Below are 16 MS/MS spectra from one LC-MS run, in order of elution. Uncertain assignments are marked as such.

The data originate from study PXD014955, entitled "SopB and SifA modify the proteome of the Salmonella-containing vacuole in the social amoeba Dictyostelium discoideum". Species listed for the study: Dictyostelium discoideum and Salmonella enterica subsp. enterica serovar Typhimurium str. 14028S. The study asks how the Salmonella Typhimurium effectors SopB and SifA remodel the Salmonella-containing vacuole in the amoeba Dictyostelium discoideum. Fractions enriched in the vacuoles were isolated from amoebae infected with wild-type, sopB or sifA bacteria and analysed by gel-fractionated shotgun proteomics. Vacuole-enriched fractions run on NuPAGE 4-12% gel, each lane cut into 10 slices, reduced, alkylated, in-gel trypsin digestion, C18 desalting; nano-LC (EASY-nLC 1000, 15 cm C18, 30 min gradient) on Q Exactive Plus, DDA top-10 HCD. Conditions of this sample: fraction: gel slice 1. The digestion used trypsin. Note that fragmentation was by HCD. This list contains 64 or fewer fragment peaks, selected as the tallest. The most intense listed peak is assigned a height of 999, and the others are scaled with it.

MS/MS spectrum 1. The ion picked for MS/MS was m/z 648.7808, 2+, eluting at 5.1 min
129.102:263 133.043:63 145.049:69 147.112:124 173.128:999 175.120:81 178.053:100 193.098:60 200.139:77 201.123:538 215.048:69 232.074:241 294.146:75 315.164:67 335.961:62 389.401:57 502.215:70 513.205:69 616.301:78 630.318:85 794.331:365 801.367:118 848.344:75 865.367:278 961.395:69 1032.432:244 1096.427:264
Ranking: {"SIAC[+57.0215]AGNEM[+15.9949]Q[+0.9840]AK": "50%", "SIAC[+57.0215]AGN[+0.9840]EM[+15.9949]QAK": "40%"}
Peaks accounted for, taking the likeliest candidate: y1 = 147.112, y7 = 794.331, y8 = 865.367, y9++ = 513.205, y10 = 1096.427, b2 = 201.123, y1-H2O = 129.102, y2-H2O = 200.139, y8-CH4SO = 801.367, y8-NH3 = 848.344, y9-CH4SO = 961.395, y10-CH4SO = 1032.432, a2 = 173.128, int AC[+57.0215] = 232.074, immonium C(cam) = 133.043

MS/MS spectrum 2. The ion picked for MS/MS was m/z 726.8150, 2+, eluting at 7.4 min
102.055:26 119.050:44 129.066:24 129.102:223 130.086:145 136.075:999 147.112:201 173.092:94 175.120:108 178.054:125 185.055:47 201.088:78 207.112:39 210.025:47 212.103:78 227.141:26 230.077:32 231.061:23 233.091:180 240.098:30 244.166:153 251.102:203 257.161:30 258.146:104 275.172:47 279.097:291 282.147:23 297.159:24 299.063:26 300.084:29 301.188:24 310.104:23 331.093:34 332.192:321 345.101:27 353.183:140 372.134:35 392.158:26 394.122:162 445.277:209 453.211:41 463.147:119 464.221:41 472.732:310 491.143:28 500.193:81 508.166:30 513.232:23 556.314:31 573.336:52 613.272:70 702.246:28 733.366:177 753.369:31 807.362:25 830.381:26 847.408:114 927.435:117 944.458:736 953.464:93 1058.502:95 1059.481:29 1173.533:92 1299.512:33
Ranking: {"YDDNPNC[+57.0215]QLGQK as its M+1 isotope": "99%"}
PTMs: carbamidomethylation on C7
Peaks accounted for: y1 = 147.112, y2 = 275.172, y3 = 332.192, y4 = 445.277, y5 = 573.336, y6 = 733.366, y7 = 847.408, y8 = 944.458, y8++ = 472.732, y9 = 1058.502, y10 = 1173.533, b2 = 279.097, b3 = 394.122, b4 = 508.166, y1-H2O = 129.102, y1-NH3 = 130.086, y2-H2O = 257.161, y2-NH3 = 258.146, y5-NH3 = 556.314, y7-NH3 = 830.381, y8-NH3 = 927.435, y8-NH3++ = 464.221, b4-NH3 = 491.143, a2 = 251.102, int NP = 212.103, int DN = 230.077, int DD = 231.061, int DDN = 345.101, int PNC[+57.0215] = 372.134, int PNC[+57.0215]Q = 500.193, int PNC[+57.0215]QL = 613.272, immonium Y = 136.075

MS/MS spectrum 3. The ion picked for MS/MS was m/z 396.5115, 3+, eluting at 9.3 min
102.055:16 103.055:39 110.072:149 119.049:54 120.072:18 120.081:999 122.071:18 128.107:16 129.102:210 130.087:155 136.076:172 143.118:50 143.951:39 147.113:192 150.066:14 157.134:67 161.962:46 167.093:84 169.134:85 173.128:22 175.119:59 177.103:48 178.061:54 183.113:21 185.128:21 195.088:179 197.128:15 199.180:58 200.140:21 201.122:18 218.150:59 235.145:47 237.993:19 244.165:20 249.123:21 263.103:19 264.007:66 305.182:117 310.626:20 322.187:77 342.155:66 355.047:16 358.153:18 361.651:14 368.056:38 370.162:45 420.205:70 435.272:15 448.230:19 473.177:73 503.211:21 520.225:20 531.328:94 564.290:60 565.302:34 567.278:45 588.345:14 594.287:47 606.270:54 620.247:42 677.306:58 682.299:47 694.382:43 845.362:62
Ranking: {"FGHYDFDSAK as its M+1 isotope": "99%"}
PTMs: none
Peaks accounted for: y1 = 147.113, y2 = 218.150, y3 = 305.182, y4 = 420.205, y5 = 567.278, y6 = 682.299, y7 = 845.362, y9++ = 520.225, b3 = 342.155, b5 = 620.247, b5++ = 310.626, y1-H2O = 129.102, y1-NH3 = 130.087, y2-H2O = 200.140, y2-NH3 = 201.122, a2 = 177.103, int GH-CO = 167.093, int GH = 195.088, int DF = 263.103, int GHY = 358.153, int GHYD = 473.177, immonium H = 110.072, immonium F = 120.081, immonium Y = 136.076

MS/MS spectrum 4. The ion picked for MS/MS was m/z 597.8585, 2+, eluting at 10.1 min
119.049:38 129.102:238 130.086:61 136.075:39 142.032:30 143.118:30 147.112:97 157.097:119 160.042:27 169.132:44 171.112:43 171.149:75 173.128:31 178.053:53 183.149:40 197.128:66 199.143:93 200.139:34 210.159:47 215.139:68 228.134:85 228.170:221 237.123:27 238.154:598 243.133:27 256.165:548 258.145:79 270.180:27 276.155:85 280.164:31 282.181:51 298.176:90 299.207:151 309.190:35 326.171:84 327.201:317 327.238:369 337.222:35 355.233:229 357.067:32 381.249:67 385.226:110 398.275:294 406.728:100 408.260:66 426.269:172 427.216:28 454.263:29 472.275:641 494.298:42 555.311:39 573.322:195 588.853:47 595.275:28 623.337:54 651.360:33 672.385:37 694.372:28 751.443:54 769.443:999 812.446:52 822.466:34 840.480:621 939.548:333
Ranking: {"K[+27.9949]VVAPVTPVEK": "55%", "[+27.9949]-KVVAPVTPVEK": "35%"}
Peaks accounted for, taking the likeliest candidate: y1 = 147.112, y2 = 276.155, y4 = 472.275, y5 = 573.322, y6 = 672.385, y7 = 769.443, y7++ = 385.226, y8 = 840.480, y9 = 939.548, b2 = 256.165, b3 = 355.233, b4 = 426.269, y1-NH3 = 130.086, y2-H2O = 258.145, y4-H2O = 454.263, y5-H2O = 555.311, y8-H2O = 822.466, b2-H2O = 238.154, b3-H2O = 337.222, b4-H2O = 408.260, a1 = 129.102, a2 = 228.170, a3 = 327.238, a4 = 398.275, precursor-H2O++ = 588.853, int VA-CO = 143.118, int PV-CO = 169.132, int VA = 171.112, int VV-CO = 171.149, int PV = 197.128, int VV = 199.143, int VVA = 270.180, int PVT-H2O = 280.164, int PVT = 298.176, int PVE = 326.171, int TPVE = 427.216, int PVTPV = 494.298, int PVTPVE = 623.337

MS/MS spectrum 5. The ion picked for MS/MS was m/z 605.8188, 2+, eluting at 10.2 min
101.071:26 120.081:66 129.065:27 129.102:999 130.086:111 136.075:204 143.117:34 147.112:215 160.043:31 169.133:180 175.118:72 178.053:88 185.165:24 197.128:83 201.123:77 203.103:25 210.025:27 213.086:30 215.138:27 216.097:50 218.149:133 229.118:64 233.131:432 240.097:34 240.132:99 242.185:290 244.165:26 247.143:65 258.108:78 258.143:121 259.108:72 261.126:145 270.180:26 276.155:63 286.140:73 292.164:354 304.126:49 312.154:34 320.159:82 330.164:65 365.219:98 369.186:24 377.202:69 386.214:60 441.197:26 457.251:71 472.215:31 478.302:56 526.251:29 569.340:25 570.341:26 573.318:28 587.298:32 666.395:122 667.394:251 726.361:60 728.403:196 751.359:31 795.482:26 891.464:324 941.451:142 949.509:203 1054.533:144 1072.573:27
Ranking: {"M[+15.9949]LSQQQIFAK as its M+1 isotope": "99%"}
PTMs: oxidation on M1
Peaks accounted for: y1 = 147.112, y2 = 218.149, y3 = 365.219, y4 = 478.302, y8 = 949.509, b2 = 261.126, y1-H2O = 129.102, y1-NH3 = 130.086, y2-NH3 = 201.123, b2-CH4SO = 197.128, a2 = 233.131, a3 = 320.159, precursor-CH4SO++ = 573.318, int SQQQ = 472.215, immonium Q = 101.071, immonium F = 120.081

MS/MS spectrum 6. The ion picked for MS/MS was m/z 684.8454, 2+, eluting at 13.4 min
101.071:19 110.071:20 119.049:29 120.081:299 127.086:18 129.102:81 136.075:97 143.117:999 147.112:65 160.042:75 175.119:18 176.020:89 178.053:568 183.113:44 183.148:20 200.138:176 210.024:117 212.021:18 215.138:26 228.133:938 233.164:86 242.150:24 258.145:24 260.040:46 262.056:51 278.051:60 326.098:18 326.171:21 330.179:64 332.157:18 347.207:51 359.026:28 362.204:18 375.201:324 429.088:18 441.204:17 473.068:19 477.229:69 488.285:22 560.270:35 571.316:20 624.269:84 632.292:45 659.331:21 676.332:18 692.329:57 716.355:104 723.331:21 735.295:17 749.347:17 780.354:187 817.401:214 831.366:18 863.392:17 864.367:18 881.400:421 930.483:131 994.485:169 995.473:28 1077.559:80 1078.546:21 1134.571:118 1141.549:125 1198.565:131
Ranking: {"[+57.0215]-LGFITGVM[+15.9949]NTDK": "85%"}
PTMs: carbamidomethylation on the N-terminus and oxidation on M8; Precursor mass error: +0.5 ppm
Peaks accounted for: y1 = 147.112, y4 = 477.229, y5 = 624.269, y6 = 723.331, y7 = 780.354, y8 = 881.400, y8++ = 441.204, y9 = 994.485, y10 = 1141.549, y11 = 1198.565, b2 = 228.133, b3 = 375.201, b4 = 488.285, y1-H2O = 129.102, y6-CH4SO = 659.331, y7-CH4SO = 716.355, y8-CH4SO = 817.401, y8-H2O = 863.392, y8-NH3 = 864.367, y9-CH4SO = 930.483, y10-CH4SO = 1077.559, y11-CH4SO = 1134.571, b5-H2O = 571.316, a1 = 143.117, a2 = 200.138, a3 = 347.207, precursor-NH3++ = 676.332, int IT = 215.138, int TGV = 258.145, int FIT = 362.204, immonium F = 120.081

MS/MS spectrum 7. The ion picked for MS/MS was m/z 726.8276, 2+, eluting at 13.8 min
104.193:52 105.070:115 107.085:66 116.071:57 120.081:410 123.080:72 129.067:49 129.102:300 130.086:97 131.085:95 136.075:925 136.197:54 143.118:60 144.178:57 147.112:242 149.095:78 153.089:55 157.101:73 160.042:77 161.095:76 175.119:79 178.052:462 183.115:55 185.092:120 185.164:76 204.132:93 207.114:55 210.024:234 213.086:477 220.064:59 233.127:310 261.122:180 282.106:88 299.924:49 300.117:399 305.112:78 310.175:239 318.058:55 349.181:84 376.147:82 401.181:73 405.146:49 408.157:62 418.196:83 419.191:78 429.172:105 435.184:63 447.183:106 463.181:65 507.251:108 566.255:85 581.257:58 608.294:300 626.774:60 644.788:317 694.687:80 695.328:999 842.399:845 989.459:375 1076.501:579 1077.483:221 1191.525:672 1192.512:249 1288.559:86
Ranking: {"YPDSFFSTSASSR as its M+1 isotope": "99%"}
PTMs: none
Peaks accounted for: y1 = 175.119, y3 = 349.181, y5 = 507.251, y6 = 608.294, y7 = 695.328, y8 = 842.399, y9 = 989.459, y10 = 1076.501, y11 = 1191.525, y12 = 1288.559, y12++ = 644.788, b2 = 261.122, b3 = 376.147, b4 = 463.181, a2 = 233.127, a4 = 435.184, int PD-CO = 185.092, int PD = 213.086, int PDS-H2O = 282.106, int PDS = 300.117, int PDSF = 447.183, immonium F = 120.081, immonium Y = 136.075

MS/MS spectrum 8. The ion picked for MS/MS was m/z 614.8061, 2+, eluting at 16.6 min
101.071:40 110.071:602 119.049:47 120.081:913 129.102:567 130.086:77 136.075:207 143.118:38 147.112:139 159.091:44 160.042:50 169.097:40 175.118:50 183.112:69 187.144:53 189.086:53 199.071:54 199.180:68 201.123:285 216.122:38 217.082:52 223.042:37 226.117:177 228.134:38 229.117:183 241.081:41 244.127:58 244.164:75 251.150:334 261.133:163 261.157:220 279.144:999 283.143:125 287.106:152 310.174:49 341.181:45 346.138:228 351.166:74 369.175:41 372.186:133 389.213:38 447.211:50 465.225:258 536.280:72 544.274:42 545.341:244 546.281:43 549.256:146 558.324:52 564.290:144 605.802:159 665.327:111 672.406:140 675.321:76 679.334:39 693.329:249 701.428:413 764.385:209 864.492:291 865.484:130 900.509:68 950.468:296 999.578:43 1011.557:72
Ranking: {"[+27.9949]-LHWVEFQNK": "85%"}
PTMs: formylation on the N-terminus; Precursor mass error: -4.9 ppm
Peaks accounted for: y1 = 147.112, y2 = 261.157, y3 = 389.213, y4 = 536.280, y5 = 665.327, y6 = 764.385, y7 = 950.468, y8++ = 544.274, b2 = 279.144, b3 = 465.225, b4 = 564.290, b5 = 693.329, y1-H2O = 129.102, y1-NH3 = 130.086, y2-NH3 = 244.127, y3-NH3 = 372.186, b2-H2O = 261.133, b3-H2O = 447.211, b4-H2O = 546.281, b5-H2O = 675.321, a2 = 251.150, precursor-H2O++ = 605.802, int VE-CO = 201.123, int VE = 229.117, immonium Q = 101.071, immonium H = 110.071, immonium F = 120.081, immonium W = 159.091

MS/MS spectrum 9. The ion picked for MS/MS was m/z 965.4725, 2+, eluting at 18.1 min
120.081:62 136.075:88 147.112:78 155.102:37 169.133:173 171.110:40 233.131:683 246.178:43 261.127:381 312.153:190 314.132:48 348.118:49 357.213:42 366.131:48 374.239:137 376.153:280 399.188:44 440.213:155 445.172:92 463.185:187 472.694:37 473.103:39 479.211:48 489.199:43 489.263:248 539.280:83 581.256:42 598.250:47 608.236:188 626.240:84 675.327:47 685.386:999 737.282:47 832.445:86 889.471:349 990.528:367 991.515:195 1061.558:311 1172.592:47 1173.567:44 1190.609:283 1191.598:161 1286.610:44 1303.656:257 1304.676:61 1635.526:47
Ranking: {"M[+15.9949]IDSYLEATGFPVDQVK as its M+1 isotope": "99%"}
PTMs: oxidation on M1
Peaks accounted for: y1 = 147.112, y2 = 246.178, y3 = 374.239, y4 = 489.263, y6 = 685.386, y7 = 832.445, y8 = 889.471, y9 = 990.528, y10 = 1061.558, y11 = 1190.609, b2 = 261.127, b3 = 376.153, b4 = 463.185, b5 = 626.240, y3-NH3 = 357.213, y11-H2O = 1172.592, y11-NH3 = 1173.567, b3-CH4SO = 312.153, b4-CH4SO = 399.188, b4-H2O = 445.172, b5-H2O = 608.236, a2 = 233.131, a5 = 598.250, int DSY-H2O = 348.118, int DSY = 366.131, int PVDQ = 440.213, int IDSY = 479.211, int PVDQV = 539.280, immonium F = 120.081, immonium Y = 136.075

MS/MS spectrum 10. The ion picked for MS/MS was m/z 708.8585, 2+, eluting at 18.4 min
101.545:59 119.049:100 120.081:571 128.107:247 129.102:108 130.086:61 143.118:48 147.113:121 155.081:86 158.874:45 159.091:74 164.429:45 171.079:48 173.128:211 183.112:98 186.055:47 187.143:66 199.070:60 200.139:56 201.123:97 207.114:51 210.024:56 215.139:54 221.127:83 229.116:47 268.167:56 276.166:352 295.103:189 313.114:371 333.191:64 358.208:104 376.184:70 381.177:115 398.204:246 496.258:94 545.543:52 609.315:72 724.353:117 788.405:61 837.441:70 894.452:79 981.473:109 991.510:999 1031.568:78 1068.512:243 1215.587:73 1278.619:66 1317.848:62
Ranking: {"VTFSGSLDLFSDK as its M+1 isotope": "99%"}
PTMs: none
Peaks accounted for: y1 = 147.113, y5 = 609.315, y6 = 724.353, y7 = 837.441, y9 = 981.473, y10 = 1068.512, y11 = 1215.587, b2 = 201.123, y1-H2O = 129.102, y1-NH3 = 130.086, b2-H2O = 183.112, a2 = 173.128, int DLF = 376.184, immonium F = 120.081

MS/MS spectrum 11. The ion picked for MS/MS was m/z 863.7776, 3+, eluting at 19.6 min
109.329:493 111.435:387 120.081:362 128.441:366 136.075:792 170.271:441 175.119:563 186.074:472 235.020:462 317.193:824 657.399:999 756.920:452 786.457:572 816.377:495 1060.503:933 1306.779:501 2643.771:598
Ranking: {"LATLTPGFSGADIANVC[+57.0215]NEGALVAAR as its M+1 isotope": "60%"}
Peaks accounted for: y1 = 175.119, y3 = 317.193, y7 = 657.399, y8 = 786.457, y10 = 1060.503, immonium F = 120.081

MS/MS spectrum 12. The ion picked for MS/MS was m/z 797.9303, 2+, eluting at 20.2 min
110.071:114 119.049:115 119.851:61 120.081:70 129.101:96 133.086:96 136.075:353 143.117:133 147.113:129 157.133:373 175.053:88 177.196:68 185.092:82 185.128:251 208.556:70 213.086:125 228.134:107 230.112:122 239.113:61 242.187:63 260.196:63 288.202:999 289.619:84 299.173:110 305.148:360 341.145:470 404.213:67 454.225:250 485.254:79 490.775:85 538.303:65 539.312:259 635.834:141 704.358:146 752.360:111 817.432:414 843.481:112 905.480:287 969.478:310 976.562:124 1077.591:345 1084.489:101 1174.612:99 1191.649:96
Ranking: {"[+27.9949]-IYVNPHIVDIDIR": "80%"}
Peaks accounted for: y2 = 288.202, y7 = 843.481, y8++ = 490.775, y9 = 1077.591, y9++ = 539.312, y10 = 1191.649, b2 = 305.148, b3 = 404.213, b6 = 752.360, b10-H2O = 1174.612, immonium H = 110.071, immonium Y = 136.075

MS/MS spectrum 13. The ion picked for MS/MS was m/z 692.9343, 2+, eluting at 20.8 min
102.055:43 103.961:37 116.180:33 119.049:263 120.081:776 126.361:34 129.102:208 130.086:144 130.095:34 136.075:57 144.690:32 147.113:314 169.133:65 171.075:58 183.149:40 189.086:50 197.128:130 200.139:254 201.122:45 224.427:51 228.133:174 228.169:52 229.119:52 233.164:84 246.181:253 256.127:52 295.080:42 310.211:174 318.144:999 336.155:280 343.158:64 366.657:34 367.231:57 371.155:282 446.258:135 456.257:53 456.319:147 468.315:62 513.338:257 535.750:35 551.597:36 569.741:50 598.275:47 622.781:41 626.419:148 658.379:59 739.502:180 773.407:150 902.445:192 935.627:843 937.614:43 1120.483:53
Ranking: {"STFIPVLIGPIVK as its M+1 isotope": "99%"}
PTMs: none
Peaks accounted for: y1 = 147.113, y2 = 246.181, y4 = 456.319, y5 = 513.338, y6 = 626.419, y7 = 739.502, y9 = 935.627, y9++ = 468.315, b2 = 189.086, b3 = 336.155, y1-H2O = 129.102, y1-NH3 = 130.086, y2-H2O = 228.169, b2-H2O = 171.075, b3-H2O = 318.144, int PV-CO = 169.133, int PV = 197.128, int IPV = 310.211, int GPIV = 367.231, immonium F = 120.081

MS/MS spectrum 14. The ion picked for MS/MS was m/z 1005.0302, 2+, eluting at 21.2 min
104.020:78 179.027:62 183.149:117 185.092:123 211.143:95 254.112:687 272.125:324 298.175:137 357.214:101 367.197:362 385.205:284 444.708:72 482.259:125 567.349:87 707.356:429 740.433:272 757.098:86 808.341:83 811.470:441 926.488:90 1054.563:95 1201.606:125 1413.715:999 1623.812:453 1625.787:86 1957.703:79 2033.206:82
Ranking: {"SPSLPIPDFQDAPQNLLR as its M+1 isotope": "99%"}
PTMs: none
Peaks accounted for: y6 = 740.433, y7 = 811.470, y8 = 926.488, y9 = 1054.563, y12 = 1413.715, y12++ = 707.356, b2 = 185.092, b3 = 272.125, b4 = 385.205, b5 = 482.259, b3-H2O = 254.112, b4-H2O = 367.197, a4 = 357.214, int LP-CO = 183.149, int LP = 211.143, int PSL = 298.175

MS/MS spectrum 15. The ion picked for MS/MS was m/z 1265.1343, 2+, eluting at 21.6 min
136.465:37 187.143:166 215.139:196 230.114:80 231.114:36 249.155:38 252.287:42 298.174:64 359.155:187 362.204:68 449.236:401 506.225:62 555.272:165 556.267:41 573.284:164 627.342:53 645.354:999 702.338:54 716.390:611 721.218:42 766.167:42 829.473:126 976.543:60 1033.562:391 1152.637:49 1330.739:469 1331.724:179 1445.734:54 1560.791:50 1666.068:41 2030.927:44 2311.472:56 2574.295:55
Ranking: {"TITQEFTFDDPSIGFIAPVSNTK as its M+1 isotope": "99%"}
PTMs: none
Peaks accounted for: y3 = 362.204, y4 = 449.236, y6 = 645.354, y7 = 716.390, y8 = 829.473, y9 = 976.543, y10 = 1033.562, y13 = 1330.739, y15 = 1560.791, b2 = 215.139, b5 = 573.284, y6-H2O = 627.342, b3-H2O = 298.174, b5-H2O = 555.272, b5-NH3 = 556.267, b6-H2O = 702.338, a2 = 187.143, int TQ = 230.114, int TQE = 359.155, int TQEF = 506.225

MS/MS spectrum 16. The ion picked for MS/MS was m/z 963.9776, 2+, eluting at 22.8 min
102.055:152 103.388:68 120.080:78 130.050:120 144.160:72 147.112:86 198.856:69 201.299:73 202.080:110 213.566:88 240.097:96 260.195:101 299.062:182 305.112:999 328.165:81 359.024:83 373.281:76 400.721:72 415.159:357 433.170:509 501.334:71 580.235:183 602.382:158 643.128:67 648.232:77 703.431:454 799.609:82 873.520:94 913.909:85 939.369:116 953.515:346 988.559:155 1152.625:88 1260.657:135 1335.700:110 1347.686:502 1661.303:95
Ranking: {"[+27.9949]-FEQFSSNADAVTTQILK": "85%"}
PTMs: formylation on the N-terminus; Precursor mass error: +1.9 ppm
Peaks accounted for: y1 = 147.112, y2 = 260.195, y3 = 373.281, y4 = 501.334, y5 = 602.382, y6 = 703.431, y8 = 873.520, y9 = 988.559, y12 = 1260.657, y13 = 1347.686, b2 = 305.112, b3 = 433.170, b4 = 580.235, b8 = 939.369, b3-H2O = 415.159, int SN = 202.080, immonium E = 102.055, immonium F = 120.080